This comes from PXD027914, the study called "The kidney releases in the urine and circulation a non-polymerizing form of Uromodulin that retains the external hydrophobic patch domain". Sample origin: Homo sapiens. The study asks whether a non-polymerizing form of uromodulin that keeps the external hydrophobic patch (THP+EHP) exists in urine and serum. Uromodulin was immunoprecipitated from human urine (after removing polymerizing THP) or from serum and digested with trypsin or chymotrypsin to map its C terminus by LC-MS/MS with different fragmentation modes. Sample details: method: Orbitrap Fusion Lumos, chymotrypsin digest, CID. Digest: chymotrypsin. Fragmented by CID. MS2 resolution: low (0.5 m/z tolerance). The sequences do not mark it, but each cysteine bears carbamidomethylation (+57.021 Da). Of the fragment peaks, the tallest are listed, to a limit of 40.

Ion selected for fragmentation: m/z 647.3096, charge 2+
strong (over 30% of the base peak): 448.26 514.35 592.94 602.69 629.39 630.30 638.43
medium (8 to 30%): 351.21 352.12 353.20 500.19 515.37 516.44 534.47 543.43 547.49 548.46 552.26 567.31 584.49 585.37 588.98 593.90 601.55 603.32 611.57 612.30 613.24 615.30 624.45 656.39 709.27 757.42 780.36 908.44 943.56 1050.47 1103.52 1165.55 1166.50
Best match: KDAAKAATGECTA, probability 0.99
Modifications: only the fixed ones
Elemental formula: C51H88N16O21S
Monoisotopic mass: 1292.6031 Da
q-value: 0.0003
Protein match: Kininogen-1 (KNG1, P01042)
Protein positions: 97-109
Taxon: Homo sapiens
Observed mass: 1292.605 Da
Stretches of unproven order: G9-E10
Identified fragments:
* 638.43 = prec-H2O(2+)
* 602.69 = b12(2+)
* 514.35 = b5
* 757.42 = b8
* 943.56 = b10
* 1165.55 = y12
* 552.26 = b11(2+)
* 585.37 = b6
* 1050.47 = y11
* 780.36 = y8
* 567.31 = b6-H2O
* 709.27 = y7
* 908.44 = y9
* 351.21 = y3
* 656.39 = b7
* 1103.52 = b11
* 1166.50 = y12+i